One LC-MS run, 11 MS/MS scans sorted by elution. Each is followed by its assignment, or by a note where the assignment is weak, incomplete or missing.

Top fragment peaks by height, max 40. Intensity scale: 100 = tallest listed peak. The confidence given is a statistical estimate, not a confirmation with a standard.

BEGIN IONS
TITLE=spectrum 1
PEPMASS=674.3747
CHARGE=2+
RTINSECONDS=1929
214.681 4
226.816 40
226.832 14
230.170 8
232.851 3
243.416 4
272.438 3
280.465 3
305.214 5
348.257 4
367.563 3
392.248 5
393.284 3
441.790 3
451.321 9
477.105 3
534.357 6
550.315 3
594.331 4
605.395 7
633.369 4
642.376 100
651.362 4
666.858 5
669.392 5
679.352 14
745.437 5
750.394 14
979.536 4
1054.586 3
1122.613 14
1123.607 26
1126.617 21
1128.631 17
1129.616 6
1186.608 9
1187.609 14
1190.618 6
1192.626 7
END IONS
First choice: (tmtpro)-SSAEAM(ox)K(tmtpro) (very likely)
Assignments:
m/z 642.376: precursor-CH4SO 2+
m/z 679.352: b4
m/z 750.394: b5
m/z 451.321: y1
m/z 605.395: y3-CH4SO
m/z 534.357: y2-CH4SO
m/z 305.214: cleaved tag
m/z 669.392: y3
m/z 392.248: b1
m/z 651.362: a4
m/z 550.315: b3

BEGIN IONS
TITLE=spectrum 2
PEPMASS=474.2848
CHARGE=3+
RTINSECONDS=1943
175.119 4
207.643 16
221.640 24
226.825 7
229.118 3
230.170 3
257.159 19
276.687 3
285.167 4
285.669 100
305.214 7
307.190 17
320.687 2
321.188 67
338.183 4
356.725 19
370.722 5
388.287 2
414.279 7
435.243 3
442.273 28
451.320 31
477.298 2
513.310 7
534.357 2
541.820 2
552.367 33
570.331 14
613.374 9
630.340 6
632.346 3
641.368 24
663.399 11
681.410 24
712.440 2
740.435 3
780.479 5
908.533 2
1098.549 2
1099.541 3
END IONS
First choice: (tmtpro)-HAGAVETK(tmtpro) (near certain)
Assignments:
m/z 285.669: b3 2+
m/z 321.188: b4 2+
m/z 552.367: y2
m/z 451.320: y1
m/z 442.273: b1
m/z 221.640: b1 2+
m/z 681.410: y3
m/z 641.368: b4
m/z 257.159: b2 2+
m/z 570.331: b3
m/z 663.399: y3-H2O
m/z 613.374: a4
m/z 305.214: cleaved tag
m/z 513.310: b2
m/z 414.279: a1
m/z 370.722: b5 2+
m/z 780.479: y4
m/z 276.687: y2 2+
m/z 740.435: b5
m/z 229.118: VE internal
m/z 435.243: b6 2+
m/z 534.357: y2-H2O
m/z 712.440: a5
m/z 908.533: y6

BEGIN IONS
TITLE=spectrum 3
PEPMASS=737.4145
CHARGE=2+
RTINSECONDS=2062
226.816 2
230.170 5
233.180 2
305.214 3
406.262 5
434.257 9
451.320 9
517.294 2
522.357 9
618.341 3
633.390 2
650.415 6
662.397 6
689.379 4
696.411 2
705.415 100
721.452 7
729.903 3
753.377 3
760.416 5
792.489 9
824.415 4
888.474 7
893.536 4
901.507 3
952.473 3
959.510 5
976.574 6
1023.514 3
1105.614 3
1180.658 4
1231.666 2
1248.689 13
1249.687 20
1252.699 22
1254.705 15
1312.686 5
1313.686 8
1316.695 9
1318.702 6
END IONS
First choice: (tmtpro)-EM(ox)TAAQAK(tmtpro) (near certain)
Assignments:
m/z 705.415: precursor-CH4SO 2+
m/z 451.320: y1
m/z 434.257: b1
m/z 522.357: y2
m/z 792.489: y5
m/z 721.452: y4
m/z 888.474: b6-CH4SO
m/z 650.415: y3
m/z 976.574: y7-CH4SO
m/z 760.416: b5-CH4SO
m/z 406.262: a1
m/z 959.510: b7-CH4SO
m/z 689.379: b4-CH4SO
m/z 824.415: b5
m/z 893.536: y6
m/z 952.473: b6
m/z 618.341: b3-CH4SO
m/z 753.377: b4
m/z 305.214: cleaved tag
m/z 1023.514: b7
m/z 517.294: b2-CH4SO
m/z 633.390: y3-NH3

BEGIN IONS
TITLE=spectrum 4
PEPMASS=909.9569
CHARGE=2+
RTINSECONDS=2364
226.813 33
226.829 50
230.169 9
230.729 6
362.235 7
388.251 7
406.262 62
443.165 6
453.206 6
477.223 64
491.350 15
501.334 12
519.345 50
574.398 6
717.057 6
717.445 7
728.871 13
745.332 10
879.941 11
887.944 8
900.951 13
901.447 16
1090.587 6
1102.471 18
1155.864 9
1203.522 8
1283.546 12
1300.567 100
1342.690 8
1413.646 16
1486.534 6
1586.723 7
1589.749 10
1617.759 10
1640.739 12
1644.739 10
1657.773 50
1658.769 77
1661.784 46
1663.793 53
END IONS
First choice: (tmtpro)-TLPTGGGTTHDNMGR (near certain)
Assignments:
m/z 1300.567: y13
m/z 477.223: y4
m/z 406.262: b1
m/z 519.345: b2
m/z 1102.471: y11
m/z 901.447: precursor-NH3 2+
m/z 1413.646: y14
m/z 491.350: a2
m/z 728.871: b12 2+
m/z 900.951: precursor-H2O 2+
m/z 1283.546: y13-NH3
m/z 501.334: b2-H2O
m/z 1203.522: y12
m/z 1342.690: b11
m/z 717.445: b4

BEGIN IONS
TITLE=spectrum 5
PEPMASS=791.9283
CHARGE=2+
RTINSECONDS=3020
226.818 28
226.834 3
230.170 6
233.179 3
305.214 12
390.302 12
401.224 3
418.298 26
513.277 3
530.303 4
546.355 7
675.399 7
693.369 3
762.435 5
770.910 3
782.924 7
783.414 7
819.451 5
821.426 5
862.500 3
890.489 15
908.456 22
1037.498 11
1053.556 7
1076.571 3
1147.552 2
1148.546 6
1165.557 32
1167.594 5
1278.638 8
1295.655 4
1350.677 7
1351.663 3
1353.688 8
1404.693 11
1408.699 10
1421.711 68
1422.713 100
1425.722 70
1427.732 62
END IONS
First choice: (tmtpro)-IQESGAYNQLR (near certain)
Assignments:
m/z 1165.557: y10
m/z 418.298: b1
m/z 908.456: y8
m/z 890.489: b6
m/z 390.302: a1
m/z 305.214: cleaved tag
m/z 1037.498: y9
m/z 1278.638: b9-NH3
m/z 783.414: precursor-NH3 2+
m/z 782.924: precursor-H2O 2+
m/z 546.355: b2
m/z 675.399: b3
m/z 1053.556: b7
m/z 762.435: b4
m/z 1167.594: b8
m/z 821.426: y7
m/z 819.451: b5
m/z 530.303: y4
m/z 1295.655: b9
m/z 693.369: y5
m/z 513.277: y4-NH3
m/z 1147.552: y10-H2O

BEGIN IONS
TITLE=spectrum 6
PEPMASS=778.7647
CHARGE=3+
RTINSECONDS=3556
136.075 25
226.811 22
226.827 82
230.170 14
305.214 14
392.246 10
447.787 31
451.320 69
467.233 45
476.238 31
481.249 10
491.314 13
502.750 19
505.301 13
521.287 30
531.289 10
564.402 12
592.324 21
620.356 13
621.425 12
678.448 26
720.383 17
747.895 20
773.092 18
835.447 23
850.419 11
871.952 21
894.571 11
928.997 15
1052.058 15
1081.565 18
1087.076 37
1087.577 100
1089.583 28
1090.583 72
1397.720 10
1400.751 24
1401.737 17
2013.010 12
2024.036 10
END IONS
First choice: (tmtpro)-SVESQVYIDDK(tmtpro)SLSR (near certain)
Assignments:
m/z 447.787: y5 2+
m/z 136.075: Y immonium
m/z 835.447: b5
m/z 773.092: precursor-NH3 3+
m/z 305.214: cleaved tag
m/z 620.356: b3
m/z 491.314: b2
m/z 505.301: y6 2+
m/z 894.571: y5
m/z 392.246: b1

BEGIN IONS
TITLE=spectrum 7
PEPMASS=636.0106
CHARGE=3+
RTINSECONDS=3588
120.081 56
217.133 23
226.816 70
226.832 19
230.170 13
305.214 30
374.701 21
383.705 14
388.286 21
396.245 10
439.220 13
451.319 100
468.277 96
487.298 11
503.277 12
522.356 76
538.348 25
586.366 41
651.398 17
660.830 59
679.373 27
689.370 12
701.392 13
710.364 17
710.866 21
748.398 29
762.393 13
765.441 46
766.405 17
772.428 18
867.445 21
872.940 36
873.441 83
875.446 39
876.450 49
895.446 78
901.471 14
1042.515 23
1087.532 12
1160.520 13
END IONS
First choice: (tmtpro)-YPNSEFVNEAK(tmtpro) (near certain)
Assignments:
m/z 451.319: y1
m/z 468.277: b1
m/z 895.446: b5
m/z 522.356: y2
m/z 120.081: F immonium
m/z 765.441: y4
m/z 305.214: cleaved tag
m/z 748.398: b4-H2O
m/z 679.373: b3
m/z 1042.515: b6
m/z 867.445: a5
m/z 710.866: y10-H2O 2+
m/z 651.398: y3
m/z 766.405: b4

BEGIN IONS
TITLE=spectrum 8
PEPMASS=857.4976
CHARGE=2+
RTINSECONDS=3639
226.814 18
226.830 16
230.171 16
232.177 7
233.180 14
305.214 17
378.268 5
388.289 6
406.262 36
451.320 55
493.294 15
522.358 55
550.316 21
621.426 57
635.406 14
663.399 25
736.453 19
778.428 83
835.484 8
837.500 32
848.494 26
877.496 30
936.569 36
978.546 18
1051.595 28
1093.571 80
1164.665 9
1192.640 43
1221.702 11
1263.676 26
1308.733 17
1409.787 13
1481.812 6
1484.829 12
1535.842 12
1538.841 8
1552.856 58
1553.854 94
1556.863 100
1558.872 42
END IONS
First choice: (tmtpro)-TSGIDVTDVAK(tmtpro) (near certain)
Assignments:
m/z 778.428: b5
m/z 1093.571: b8
m/z 621.426: y3
m/z 522.358: y2
m/z 451.320: y1
m/z 1192.640: b9
m/z 406.262: b1
m/z 936.569: y6
m/z 837.500: y5
m/z 877.496: b6
m/z 1051.595: y7
m/z 1263.676: b10
m/z 848.494: precursor-H2O 2+
m/z 663.399: b4
m/z 550.316: b3
m/z 736.453: y4
m/z 978.546: b7
m/z 305.214: cleaved tag
m/z 1308.733: y10
m/z 493.294: b2
m/z 635.406: a4
m/z 1221.702: y9
m/z 378.268: a1

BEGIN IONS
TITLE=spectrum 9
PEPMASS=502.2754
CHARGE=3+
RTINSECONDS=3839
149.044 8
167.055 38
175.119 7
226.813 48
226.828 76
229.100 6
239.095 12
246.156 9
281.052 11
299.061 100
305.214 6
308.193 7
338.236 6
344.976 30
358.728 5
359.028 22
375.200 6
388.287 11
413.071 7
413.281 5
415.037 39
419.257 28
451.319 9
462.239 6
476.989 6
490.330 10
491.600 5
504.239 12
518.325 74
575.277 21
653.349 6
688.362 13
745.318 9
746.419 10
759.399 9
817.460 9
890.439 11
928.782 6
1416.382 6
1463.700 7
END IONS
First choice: (tmtpro)-NVPMALAEEAR (near certain)
Assignments:
m/z 518.325: b2
m/z 419.257: b1
m/z 575.277: y5
m/z 688.362: y6
m/z 504.239: y4
m/z 890.439: y8
m/z 746.419: b4
m/z 490.330: a2
m/z 759.399: y7
m/z 246.156: y2
m/z 817.460: b5
m/z 175.119: y1
m/z 305.214: cleaved tag
m/z 375.200: y3

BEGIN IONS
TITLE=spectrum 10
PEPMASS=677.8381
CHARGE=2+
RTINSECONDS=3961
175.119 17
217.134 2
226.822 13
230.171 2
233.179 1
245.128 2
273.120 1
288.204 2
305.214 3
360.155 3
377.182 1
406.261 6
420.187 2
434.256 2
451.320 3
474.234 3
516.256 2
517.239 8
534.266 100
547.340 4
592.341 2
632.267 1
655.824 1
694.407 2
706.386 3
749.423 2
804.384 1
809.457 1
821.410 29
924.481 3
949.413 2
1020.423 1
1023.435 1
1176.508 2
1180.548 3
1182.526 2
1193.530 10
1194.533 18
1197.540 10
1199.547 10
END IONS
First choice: (tmtpro)-TWNDPFDR (very likely)
Assignments:
m/z 534.266: y4
m/z 821.410: b4
m/z 175.119: y1
m/z 517.239: y4-NH3
m/z 406.261: b1
m/z 305.214: cleaved tag
m/z 360.155: DPF internal
m/z 706.386: b3
m/z 1180.548: b7
m/z 245.128: PF internal
m/z 592.341: b2
m/z 420.187: y3-NH3
m/z 516.256: y4-H2O
m/z 217.134: PF-CO internal
m/z 949.413: y7
m/z 804.384: b4-NH3
m/z 273.120: y2-NH3
m/z 632.267: y5-NH3

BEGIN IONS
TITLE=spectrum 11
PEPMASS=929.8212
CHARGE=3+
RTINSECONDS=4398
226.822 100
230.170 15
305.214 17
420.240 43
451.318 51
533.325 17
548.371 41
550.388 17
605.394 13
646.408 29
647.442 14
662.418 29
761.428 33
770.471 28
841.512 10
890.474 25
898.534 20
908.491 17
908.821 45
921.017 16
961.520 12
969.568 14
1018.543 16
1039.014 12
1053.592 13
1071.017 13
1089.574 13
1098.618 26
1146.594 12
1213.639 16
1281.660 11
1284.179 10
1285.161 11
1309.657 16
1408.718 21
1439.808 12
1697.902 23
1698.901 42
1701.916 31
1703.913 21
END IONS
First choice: (tmtpro)-DAYGEVK(tmtpro)DNMFM(ox)DVPK(tmtpro) (toss-up) / (tmtpro)-DAYGEVK(tmtpro)DNM(ox)FMDVPK(tmtpro) (toss-up)
Assignments for the leading candidate:
m/z 451.318: y1
m/z 908.821: precursor-CH4SO 3+ M+1
m/z 420.240: b1
m/z 548.371: y2
m/z 305.214: cleaved tag
m/z 908.491: precursor-CH4SO 3+
m/z 647.442: y3
m/z 1071.017: b13 2+
Probably co-isolated: (tmtpro)-DLLDEAGAGYVK(tmtpro) (2+, m/z 930.02): b2 533.325, y2 550.388, b3 646.408, y4 770.471, y5 841.512, b5 890.474, y6 898.534, b6 961.520, y7 969.568, b8 1089.574, b9 1146.594, y9 1213.639, b10 1309.657, b11 1408.718, y11 1439.808

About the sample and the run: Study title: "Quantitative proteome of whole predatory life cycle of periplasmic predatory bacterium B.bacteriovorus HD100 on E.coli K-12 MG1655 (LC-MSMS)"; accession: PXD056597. Sample from Bdellovibrio bacteriovorus HD100. Experimental condition: strain: HD100 and K-12 MG1655; material: cell pellet; genotype: wild type; medium: Ca/HEPES buffer. Protease used: trypsin. Mass spectrometer used: Orbitrap Fusion Lumos.